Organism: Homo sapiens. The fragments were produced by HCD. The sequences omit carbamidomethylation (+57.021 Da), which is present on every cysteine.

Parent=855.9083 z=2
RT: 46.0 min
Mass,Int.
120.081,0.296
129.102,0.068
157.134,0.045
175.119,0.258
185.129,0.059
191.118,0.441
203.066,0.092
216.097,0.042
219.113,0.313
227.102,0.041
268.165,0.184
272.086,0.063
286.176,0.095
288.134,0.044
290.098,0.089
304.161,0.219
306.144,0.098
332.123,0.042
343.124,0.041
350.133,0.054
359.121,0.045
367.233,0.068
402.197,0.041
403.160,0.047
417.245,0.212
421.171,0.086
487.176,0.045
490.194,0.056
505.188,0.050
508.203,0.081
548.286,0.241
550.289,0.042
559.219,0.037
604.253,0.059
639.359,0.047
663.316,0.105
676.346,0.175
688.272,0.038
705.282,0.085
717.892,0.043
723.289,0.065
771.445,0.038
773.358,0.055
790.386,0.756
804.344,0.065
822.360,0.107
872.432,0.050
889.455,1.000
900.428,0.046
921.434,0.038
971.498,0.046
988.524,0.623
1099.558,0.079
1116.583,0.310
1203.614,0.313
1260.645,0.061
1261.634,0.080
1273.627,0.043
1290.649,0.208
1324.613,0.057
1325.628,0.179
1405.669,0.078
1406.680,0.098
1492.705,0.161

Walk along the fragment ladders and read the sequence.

For the precursor at m/z 855.9083 in charge state 2+, the neutral mass is 1709.802 Da.

y ladder, read from the C-terminal end, beginning with water plus a proton (19.018):
y1 175.119: +156.101 = R
y2 304.161: +129.042 = E
y3 417.245: +113.084 = L/I
y4 548.286: +131.041 = M
y5 676.346: +128.060 = Q
y6 790.386: +114.040 = N
y7 889.455: +99.069 = V
y8 988.524: +99.069 = V
y9 1116.583: +128.059 = Q
y10 1203.614: +87.031 = S
y11 1290.649: +87.035 = S
y12 1405.669: +115.020 = possibly D
y13 1492.705: +87.036 = S
Interval from the last y ion to the full peptide (MH+): 218.10 = a gap consistent with A + F

Reading from the N-terminal end, the b series starts at a proton (1.007):
b2 219.113: +218.106 = a gap consistent with A + F
b3 306.144: +87.031 = S
b4 421.171: +115.027 = possibly D
b5 508.203: +87.032 = S
b7 723.289: +215.086 = a gap consistent with N + T, or Q + S
b8 822.360: +99.071 = V
b9 921.434: +99.074 = V

These steps get as far as [218.106 Da]S[115.027 Da]SSQVVNQMLER, leaving the gaps open. Each L may be isoleucine.

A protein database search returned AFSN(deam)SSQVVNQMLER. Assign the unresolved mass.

Gap 218.106 -> AF (218.106)
Gap 115.027 -> N(deam) (115.027)
Its calculated mass is 1709.804 Da, and the precursor gives 1709.802.

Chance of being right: 0.99
Annotation:
Imm-F: 120.081
y1: 175.119
a2: 191.118
internal SN(deam): 203.066
internal SQ: 216.097
b2: 219.113
internal SN(deam)S-H2O: 272.086
b3-H2O: 288.134
internal SN(deam)S: 290.098
y2: 304.161
b3: 306.144
internal FSN(deam)-H2O: 332.123
internal FSN(deam): 350.133
internal SSQV: 402.197
b4-H2O: 403.160
y3: 417.245
b4: 421.171
b5-H2O: 490.194
b5: 508.203
y4: 548.286
y5: 676.346
b7-H2O: 705.282
b7: 723.289
y6-NH3: 773.358
y6: 790.386
b8-H2O: 804.344
b8: 822.360
y7-NH3: 872.432
y7: 889.455
b9: 921.434
y8-NH3: 971.498
y8: 988.524
y9-NH3: 1099.558
y9: 1116.583
y10: 1203.614
y11-NH3: 1273.627
y11: 1290.649
y12: 1405.669
y12 iso1: 1406.680
y13: 1492.705